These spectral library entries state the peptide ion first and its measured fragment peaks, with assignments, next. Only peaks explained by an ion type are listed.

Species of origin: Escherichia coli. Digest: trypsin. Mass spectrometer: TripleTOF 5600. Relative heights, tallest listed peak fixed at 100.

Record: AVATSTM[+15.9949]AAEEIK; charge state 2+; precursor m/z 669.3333
143.118	73	a2
171.109	45	b2
242.148	64	b3
513.270	21	b6-H2O
518.280	27	y4
548.760	27	y10²⁺
575.282	55	y11-H2O²⁺
584.279	27	y11²⁺
589.315	19	y5
660.344	91	y6
807.407	66	y7
908.435	55	y8
949.436	18	b10
995.483	91	y9
1096.516	82	y10
1167.536	100	y11
1191.568	27	b12
Match probability: 0.99

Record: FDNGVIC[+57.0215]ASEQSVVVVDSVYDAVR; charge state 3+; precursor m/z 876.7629
302.135	19	internal VDS
328.198	15	y3-NH3
345.221	42	y3
460.251	15	y4
505.241	34	a5
516.208	24	b5-NH3
533.231	34	b5
623.307	67	y5
629.296	34	b6-NH3
646.319	66	b6
722.381	42	y6
809.420	73	y7
906.436	20	y8-H2O
924.439	100	y8
1023.517	93	y9
1122.567	73	y10
1290.525	28	b12-H2O
1308.578	27	b12
1407.620	15	b13
1605.754	16	b15
Match probability: 0.99

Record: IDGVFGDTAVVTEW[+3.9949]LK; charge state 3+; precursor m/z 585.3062
86.099	9	Imm-L/I
201.123	7	a2
229.122	13	b2
231.097	13	internal TE
260.196	8	y2
272.126	7	internal DGV
286.139	12	b3
320.121	9	internal EW[+3.9949]
421.174	16	internal TEW[+3.9949]
433.248	6	y3-NH3
450.269	9	y3
504.281	6	a5
520.239	6	internal VTEW[+3.9949]
532.276	6	b5
561.310	7	y4-H2O
579.308	14	y4
680.364	100	y5
761.429	6	y6-H2O
779.422	33	y6
787.365	13	b8-H2O
805.381	10	b8
858.404	8	b9-H2O
860.494	7	y7-H2O
876.412	18	b9
878.510	35	y7
949.542	6	y8
957.464	8	b10-H2O
975.473	16	b10
Match probability: 0.90

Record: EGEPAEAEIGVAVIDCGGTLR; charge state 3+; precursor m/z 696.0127
86.098	13	Imm-L/I
201.127	9	internal ID-CO
229.120	11	internal ID
355.165	11	internal GEPA
389.254	9	y3
446.276	7	y4
498.221	34	internal PAEAE
503.298	20	y5
606.293	23	y6
613.256	13	b6
684.280	11	b7
703.335	14	y7-H2O
721.341	61	y7
795.307	7	b8-H2O
813.348	16	b8
834.422	100	y8
926.435	13	b9
933.500	40	y9
965.410	11	b10-H2O
983.456	29	b10
1004.501	34	y10
1082.503	34	b11
1153.567	20	b12
1160.613	22	y12
Match probability: 0.99